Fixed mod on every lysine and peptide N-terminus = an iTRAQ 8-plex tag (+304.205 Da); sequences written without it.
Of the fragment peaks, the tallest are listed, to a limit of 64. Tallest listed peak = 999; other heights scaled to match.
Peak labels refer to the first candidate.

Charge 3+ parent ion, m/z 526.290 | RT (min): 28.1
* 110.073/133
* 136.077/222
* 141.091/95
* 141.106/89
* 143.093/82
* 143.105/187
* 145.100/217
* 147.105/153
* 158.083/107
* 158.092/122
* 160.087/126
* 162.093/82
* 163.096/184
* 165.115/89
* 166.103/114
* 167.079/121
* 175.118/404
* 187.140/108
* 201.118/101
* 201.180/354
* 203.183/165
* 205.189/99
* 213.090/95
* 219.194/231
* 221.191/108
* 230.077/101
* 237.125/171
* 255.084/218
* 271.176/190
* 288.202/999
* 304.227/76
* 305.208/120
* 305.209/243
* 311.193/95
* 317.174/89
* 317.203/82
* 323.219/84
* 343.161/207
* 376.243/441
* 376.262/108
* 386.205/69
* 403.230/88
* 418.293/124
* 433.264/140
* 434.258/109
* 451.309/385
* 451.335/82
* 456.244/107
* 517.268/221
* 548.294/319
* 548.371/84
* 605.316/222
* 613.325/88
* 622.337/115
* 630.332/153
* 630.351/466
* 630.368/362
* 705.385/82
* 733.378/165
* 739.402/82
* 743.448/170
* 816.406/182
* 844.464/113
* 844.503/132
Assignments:
158.092,y1-NH3
175.118,y1
230.077,int. GDG
271.176,y2-NH3
288.202,y2
305.209,whole tag
343.161,int. LND
376.243,b1
386.205,y3-NH3
403.230,y3
433.264,b2
456.244,int. ILND
517.268,y4
548.294,b3
605.316,b4
613.325,y5-NH3
630.351,y5
733.378,b5
743.448,y6
816.406,b6-H2O
844.503,y7
Candidate: AGDGQTILNDLR
ID confidence: near certain, 99%
Formula: C59[13C]7H113N20[15N]O23
Theoretical neutral mass: 1575.8523 Da
Share of listed intensity explained: 46%
Protein match: Peptidase S8/S53 domain-containing protein (TEU_06030, A0A097QTW9)
Organism: Thermococcus eurythermalis
Observed mass: 1575.848 Da
Order taken from the database: none

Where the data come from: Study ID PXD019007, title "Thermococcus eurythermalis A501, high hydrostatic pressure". Sample source (organism): Thermococcus eurythermalis. Cells lysed in urea/thiourea/CHAPS, reduced, alkylated, acetone precipitated, trypsin digested, 8-plex iTRAQ labelled, pooled, SCX fractionated into 20 fractions; nano-LC C18 35 min gradient, TripleTOF 5600 IDA. Conditions of this sample: strain: A501; material: cells; medium: Thermococcales rich medium; genome: CP008887-CP008888. Proteins were cut into peptides with trypsin. Data were collected on TripleTOF 5600.